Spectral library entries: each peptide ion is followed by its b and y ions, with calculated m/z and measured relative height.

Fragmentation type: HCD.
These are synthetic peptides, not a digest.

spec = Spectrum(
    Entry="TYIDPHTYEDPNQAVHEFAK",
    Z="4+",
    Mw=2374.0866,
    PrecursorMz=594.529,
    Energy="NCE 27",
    peaks=[(628.295,1000,"y16+++"),(628.307,1000,"y11++"),(704.332,447,"y18+++"),(265.118,384,"b2"),(570.793,287,"y10++"),(824.884,124,"y14++"),(493.229,113,"b4"),(595.945,91,"y15+++"),(758.687,86,"y19+++"),(631.320,75,"y5"),(801.425,74,"y7"),(730.388,72,"y6"),(666.638,70,"y17+++"),(147.113,69,"y1"),(590.282,58,"b5"),(774.360,45,"y13++"),(692.828,35,"y12++"),(378.202,30,"b3"),(929.484,29,"y8"),(365.698,26,"y6++"),(365.218,26,"y3"),(316.164,26,"y5++"),(941.940,24,"y16++"),(465.246,23,"y8++"),(893.413,19,"y15++"),(218.150,18,"y2"),(1043.527,14,"y9"),(244.134,12,"y6+++")]
)

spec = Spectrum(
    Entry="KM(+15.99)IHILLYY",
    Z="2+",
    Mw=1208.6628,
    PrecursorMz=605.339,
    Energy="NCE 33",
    peaks=[(376.728,1000,"b6++"),(345.145,748,"y2"),(752.449,707,"b6"),(639.365,690,"b5"),(526.281,601,"b4"),(865.533,580,"b7"),(182.081,543,"y1"),(320.186,525,"b5++"),(433.270,468,"b7++"),(1028.596,96,"b8"),(263.644,70,"b4++"),(514.802,53,"b8++"),(389.222,48,"b3"),(276.138,22,"b2"),(821.456,15,"y6")]
)

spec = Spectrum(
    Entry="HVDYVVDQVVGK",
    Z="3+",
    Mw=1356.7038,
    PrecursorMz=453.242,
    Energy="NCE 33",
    peaks=[(515.225,1000,"b4"),(147.113,691,"y1"),(614.293,658,"b5"),(645.357,522,"y6"),(303.203,512,"y3"),(352.162,381,"b3"),(204.134,376,"y2"),(237.135,372,"b2"),(744.425,293,"y7"),(402.271,159,"y4"),(530.330,147,"y5"),(713.362,98,"b6"),(152.105,24,"y3++")]
)

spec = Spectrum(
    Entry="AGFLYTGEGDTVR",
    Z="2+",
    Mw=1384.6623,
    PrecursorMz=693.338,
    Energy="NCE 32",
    peaks=[(834.395,1000,"y8"),(997.458,1000,"y9"),(276.134,652,"b3"),(733.348,616,"y7"),(547.283,258,"y5"),(375.235,211,"y3"),(1110.543,205,"y10"),(175.119,161,"y1"),(389.218,108,"b4"),(676.326,93,"y6"),(274.187,30,"y2"),(552.282,22,"b5"),(129.066,10,"b2"),(1257.611,10,"y11"),(653.329,8,"b6")]
)

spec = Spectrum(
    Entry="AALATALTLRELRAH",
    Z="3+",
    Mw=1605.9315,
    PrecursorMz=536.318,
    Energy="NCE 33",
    peaks=[(676.394,1000,"y12++"),(640.875,747,"y11++"),(732.936,444,"y13++"),(590.352,192,"y10++"),(256.166,176,"b3"),(143.081,165,"b2"),(554.833,99,"y9++"),(768.454,57,"y14++"),(498.291,39,"y8++"),(496.299,37,"y4"),(156.077,36,"y1"),(327.203,26,"b4"),(227.114,15,"y2"),(447.767,11,"y7++"),(625.342,10,"y5"),(383.215,8,"y3"),(428.250,7,"b5"),(499.287,4,"b6"),(391.225,3,"y6++"),(1108.659,3,"y9"),(690.920,3,"b13++"),(612.372,2,"b7")]
)

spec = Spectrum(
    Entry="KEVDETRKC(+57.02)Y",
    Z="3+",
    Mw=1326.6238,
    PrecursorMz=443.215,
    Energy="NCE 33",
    peaks=[(971.425,1000,"y7"),(600.272,670,"y9++"),(535.750,668,"y8++"),(486.216,562,"y7++"),(364.181,483,"y5++"),(727.356,435,"y5"),(428.703,335,"y6++"),(856.398,329,"y6"),(182.081,313,"y1"),(342.112,296,"y2"),(858.432,223,"b7"),(626.308,157,"y4"),(601.283,154,"b5"),(472.240,100,"b4"),(470.207,76,"y3"),(258.145,70,"b2"),(493.767,67,"b8++"),(357.213,52,"b3"),(429.719,51,"b7++"),(1070.494,42,"y8"),(573.782,33,"b9++")]
)

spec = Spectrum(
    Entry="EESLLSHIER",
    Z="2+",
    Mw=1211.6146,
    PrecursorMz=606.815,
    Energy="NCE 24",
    peaks=[(641.337,1000,"y5"),(477.772,641,"y8++"),(754.421,566,"y6"),(954.537,350,"y8"),(554.305,258,"y4"),(259.092,225,"b2"),(346.124,171,"b3"),(542.293,156,"y9++"),(459.209,156,"b4"),(175.119,148,"y1"),(417.246,139,"y3"),(304.162,138,"y2"),(867.505,118,"y7"),(572.293,103,"b5"),(434.256,100,"y7++"),(377.714,75,"y6++"),(1038.510,59,"b9"),(909.468,51,"b8"),(796.384,42,"b7"),(659.325,31,"b6"),(321.172,28,"y5++"),(1083.579,9,"y9")]
)

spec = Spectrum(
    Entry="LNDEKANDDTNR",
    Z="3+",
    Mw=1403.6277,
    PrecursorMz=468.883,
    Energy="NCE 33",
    peaks=[(805.344,1000,"y7"),(734.306,552,"y6"),(646.279,523,"y11++"),(589.258,483,"y10++"),(175.119,444,"y1"),(505.237,421,"y4"),(467.223,414,"y8++"),(390.210,373,"y3"),(620.263,240,"y5"),(531.744,229,"y9++")]
)

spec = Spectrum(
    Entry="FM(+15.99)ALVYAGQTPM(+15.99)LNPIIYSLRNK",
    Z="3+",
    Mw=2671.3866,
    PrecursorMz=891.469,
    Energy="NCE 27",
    peaks=[(1048.054,1000,"y18++"),(366.148,828,"b3"),(1097.588,610,"y19++"),(1103.657,541,"y9"),(295.111,534,"b2"),(931.004,500,"y16++"),(787.940,439,"y13++"),(479.232,431,"b4"),(1189.649,418,"y21++"),(966.522,404,"y17++"),(780.436,332,"y6"),(1574.872,235,"y13"),(578.301,231,"b5"),(893.520,218,"y7"),(838.464,195,"y14++"),(1217.700,163,"y10"),(617.373,153,"y5"),(1154.130,151,"y20++"),(552.332,112,"y9++"),(812.401,90,"b7"),(741.364,86,"b6"),(902.493,70,"y15++"),(1330.784,57,"y11"),(417.257,56,"y3"),(530.341,47,"y4"),(997.481,44,"b9"),(1675.920,44,"y14"),(261.156,39,"y2"),(609.354,33,"y10++"),(1477.820,26,"y12"),(1006.604,25,"y8"),(447.264,22,"y7++")]
)

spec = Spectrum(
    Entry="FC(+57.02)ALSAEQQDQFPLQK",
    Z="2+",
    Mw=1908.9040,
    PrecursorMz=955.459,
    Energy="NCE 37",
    peaks=[(485.308,1000,"y4"),(308.106,541,"b2"),(379.143,514,"b3"),(275.171,232,"y2"),(632.377,174,"y5"),(388.255,77,"y3"),(875.462,72,"y7"),(147.113,47,"y1"),(760.435,44,"y6"),(1260.622,43,"y10"),(1003.521,37,"y8")]
)